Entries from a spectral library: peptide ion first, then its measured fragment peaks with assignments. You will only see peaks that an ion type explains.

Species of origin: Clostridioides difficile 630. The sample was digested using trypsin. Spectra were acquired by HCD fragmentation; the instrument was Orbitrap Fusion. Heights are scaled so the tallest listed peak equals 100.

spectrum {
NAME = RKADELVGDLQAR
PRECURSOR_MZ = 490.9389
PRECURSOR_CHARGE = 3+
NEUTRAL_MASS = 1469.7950
#Mass,norm. int. [%],annotation
175.118,14,y(1)
357.198,11,b(6)^2
374.212,10,y(3)
471.270,21,b(4)
487.298,45,y(4)
600.313,37,b(5)
602.329,9,y(5)
659.347,100,y(6)
685.401,15,a(6)
713.393,33,b(6)
758.416,27,y(7)
}
ID confidence: 0.99

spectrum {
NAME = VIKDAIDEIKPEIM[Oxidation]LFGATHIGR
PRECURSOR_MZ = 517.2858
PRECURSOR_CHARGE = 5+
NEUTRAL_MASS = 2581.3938
#Mass,norm. int. [%],annotation
175.118,13,y(1)
185.165,28,a(2)
199.108,10,int(PE-CO)
201.123,12,int(ID-CO)
205.097,9,int(FG)
215.139,24,int(EI-CO)
217.082,10,int(DE-CO)
227.102,21,int(PE)
229.118,18,int(ID)
232.141,27,y(2)
233.131,8,y(4)-NH3^2
241.645,22,y(4)^2
242.185,9,int(IK)
243.133,10,int(EI)
244.129,9,int(KD)
245.077,16,int(DE)
292.168,10,y(5)^2
315.165,12,int(KDA)
340.185,13,int(PEI)
345.224,32,y(3)
356.197,27,y(7)^2
358.161,7,int(IDE)
428.249,10,int(IKDA)
429.733,28,y(8)^2
468.282,11,int(EIKP)
482.285,32,y(4)
486.273,12,y(9)^2
487.225,8,int(PEIM[Oxidation])
527.321,25,b(5)
583.329,31,y(5)
654.367,16,y(6)
676.379,12,b(12)^2
697.382,12,y(13)-CH4SO^2
711.390,100,y(7)
729.381,13,y(13)^2
858.458,37,y(8)
971.546,22,y(9)
}
ID confidence: 0.99

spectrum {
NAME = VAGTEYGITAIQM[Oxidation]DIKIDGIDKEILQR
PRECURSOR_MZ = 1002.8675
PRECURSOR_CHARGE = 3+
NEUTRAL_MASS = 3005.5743
#Mass,norm. int. [%],annotation
171.113,43,b(2)
175.119,19,y(1)
212.103,17,int(AGT-H2O)
228.134,21,b(3)
230.114,10,int(AGT)
270.108,22,int(GTE-H2O)
288.119,13,int(GTE)
311.172,20,b(4)-H2O
329.181,12,b(4)
343.197,16,int(GITA)
359.155,20,int(AGTE)
416.262,16,y(3)
430.230,12,a(5)
440.214,29,b(5)-H2O
458.224,13,b(5)
504.210,22,int(IQM[Oxidation]D)
529.349,27,y(4)
603.278,19,b(6)-H2O
658.391,16,y(5)
714.419,13,y(12)^2
770.958,17,y(13)^2
786.485,68,y(6)
901.509,25,y(7)
957.500,17,y(16)-NH3^2
966.029,15,y(16)^2
990.563,14,y(17)-CH4SO^2
1022.559,20,y(17)^2
1026.078,24,y(18)-CH4SO^2
1058.080,19,y(18)^2
1058.579,31,y(18)^2 13C
1071.616,100,y(9)
1076.602,46,y(19)-CH4SO^2
1108.605,59,y(19)^2
1133.142,12,y(20)-CH4SO^2
1161.663,39,y(21)-CH4SO^2
1165.146,11,y(20)^2
1186.645,64,y(10)
1193.666,40,y(21)^2
1243.192,21,y(22)-CH4SO^2
1275.186,26,y(22)^2
1299.724,56,y(11)
1427.819,40,y(12)
1540.911,22,y(13)
1655.938,12,y(14)
1656.947,13,y(14) 13C
}
ID confidence: 0.99

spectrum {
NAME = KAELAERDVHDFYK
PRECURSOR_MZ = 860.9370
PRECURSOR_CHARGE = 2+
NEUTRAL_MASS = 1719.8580
#Mass,norm. int. [%],annotation
147.113,23,y(1)
200.140,7,b(2)
263.101,7,int(DF)
292.165,9,y(2)-H2O
310.176,45,y(2)
311.174,11,b(3)-H2O
329.181,8,b(3)
442.264,7,b(4)
457.245,52,y(3)
572.269,33,y(4)
575.303,21,b(10)^2
623.813,12,b(11)-H2O^2
624.309,17,b(11)-NH3^2
632.817,100,b(11)^2
706.354,47,b(12)^2
709.331,13,y(5)
787.885,22,b(13)^2
788.390,26,b(13)^2 13C
796.886,10,y(13)^2
798.442,8,b(7)
808.398,15,y(6)
851.927,14,precursor-H2O^2
852.431,32,precursor-NH3^2
913.471,35,b(8)
984.546,13,a(9)
1012.542,15,b(9)
1079.523,7,y(8)
1121.605,10,a(10)
1132.575,7,b(10)-NH3
1149.592,25,b(10)
1264.628,58,b(11)
1279.605,15,y(10)
1392.684,7,y(11)
1393.665,7,b(12)-H2O
1411.695,11,b(12)
1592.763,10,y(13)
}
ID confidence: 0.99

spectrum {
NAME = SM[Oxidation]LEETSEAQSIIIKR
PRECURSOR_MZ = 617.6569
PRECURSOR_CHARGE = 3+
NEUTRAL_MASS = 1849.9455
#Mass,norm. int. [%],annotation
171.077,24,b(2)-CH4SO
175.119,39,y(1)
189.087,6,int(TS)
199.071,12,int(SE-H2O)
200.104,7,int(AQ)
213.086,7,int(ET-H2O)
215.139,21,int(LE-CO)
217.083,10,int(SE)
231.098,10,int(ET)
235.075,97,b(2)
243.134,31,int(LE)
259.092,12,int(EE)
284.162,9,b(3)-CH4SO
286.187,6,y(2)-NH3
288.120,7,int(SEA)
303.213,26,y(2)
348.159,25,b(3)
372.176,11,int(LEE)
416.298,40,y(3)
420.276,7,y(7)-H2O^2
420.773,9,y(7)-NH3^2
464.800,8,y(8)^2
477.198,8,b(4)
529.384,70,y(4)
542.243,7,b(5)-CH4SO
572.838,13,y(10)^2
623.363,22,y(11)^2
642.466,35,y(5)
678.879,14,y(12)-H2O^2
687.883,21,y(12)^2
729.499,100,y(6)
743.403,13,y(13)-H2O^2
743.895,9,y(13)-NH3^2
752.408,24,y(13)^2
808.949,28,y(14)^2
840.532,15,y(7)-NH3
857.557,62,y(7)
859.363,7,b(8)-CH4SO
911.569,9,y(8)-NH3
928.595,64,y(8)
1057.636,27,y(9)
1144.666,37,y(10)
1245.717,22,y(11)
1374.759,11,y(12)
}
ID confidence: 0.99

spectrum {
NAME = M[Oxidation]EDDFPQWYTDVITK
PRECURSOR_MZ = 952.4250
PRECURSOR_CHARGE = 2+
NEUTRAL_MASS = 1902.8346
#Mass,norm. int. [%],annotation
248.160,46,y(2)
277.086,42,b(2)
392.113,40,b(3)
443.139,33,b(4)-CH4SO
507.140,98,b(4)
676.397,48,y(6)
791.337,44,int(PQWYTD)
839.456,61,y(7)
1250.646,100,y(10)
}
ID confidence: 0.99